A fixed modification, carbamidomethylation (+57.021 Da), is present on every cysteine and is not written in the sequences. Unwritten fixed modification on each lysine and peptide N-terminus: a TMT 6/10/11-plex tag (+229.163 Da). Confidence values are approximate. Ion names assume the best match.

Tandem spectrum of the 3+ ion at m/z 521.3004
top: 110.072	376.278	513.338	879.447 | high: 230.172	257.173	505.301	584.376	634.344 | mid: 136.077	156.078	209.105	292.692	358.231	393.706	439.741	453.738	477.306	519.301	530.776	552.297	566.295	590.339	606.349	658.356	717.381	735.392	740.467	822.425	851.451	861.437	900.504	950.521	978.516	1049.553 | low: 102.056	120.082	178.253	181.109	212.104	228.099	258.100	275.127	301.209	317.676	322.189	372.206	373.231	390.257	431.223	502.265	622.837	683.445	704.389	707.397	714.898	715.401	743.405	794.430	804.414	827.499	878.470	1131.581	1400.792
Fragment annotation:
ion	m/z
y(1)	376.278
y(2)	513.338
y(2)(2+)	257.173
y(3)	584.376
y(3)(2+)	292.692
y(4)	683.445
y(5)	740.467
y(6)	827.499
b(1)	301.209
b(2)	358.231
b(3)	505.301
b(4)	634.344
b(5)	735.392
b(6)	822.425
b(7)	879.447
b(8)	978.516
b(9)	1049.553
y(10)-NH3(2+)	622.837
b(5)-H2O	717.381
b(6)-H2O	804.414
b(7)-H2O	861.437
a(3)	477.306
a(4)	606.349
a(5)	707.397
a(6)	794.430
a(7)	851.451
a(8)	950.521
int. AH-CO	181.109
int. AH	209.105
immonium E	102.056
immonium H	110.072
immonium F	120.082
tag ion	230.172
Top candidate: AGFETSGVAHK
Probability correct: 0.99
Close rivals: -
Molecular formula: C64[13C]8H114N16[15N]2O20
Monoisotopic mass: 1560.8666 Da
Matched intensity: 73%
Bonds covered: 10 of 10
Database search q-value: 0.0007
Protein match: Molybdopterin oxidoreductase (Dhaf_0581, B8FV01)
Location: 592-602
Species: Desulfitobacterium hafniense
Precursor neutral mass: 1560.879 Da
Order not fixed by the main ion series: none

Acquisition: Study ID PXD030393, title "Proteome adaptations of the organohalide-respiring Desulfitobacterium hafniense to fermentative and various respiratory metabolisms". The analysed material came from Desulfitobacterium hafniense DCB-2. Sample details: strain: DCB-2; material: cells; extract: OFF-Gel peptide fraction; fraction: 10. Digested with trypsin. For these measurements the instrument was Orbitrap Fusion Lumos and fragmentation was done by HCD.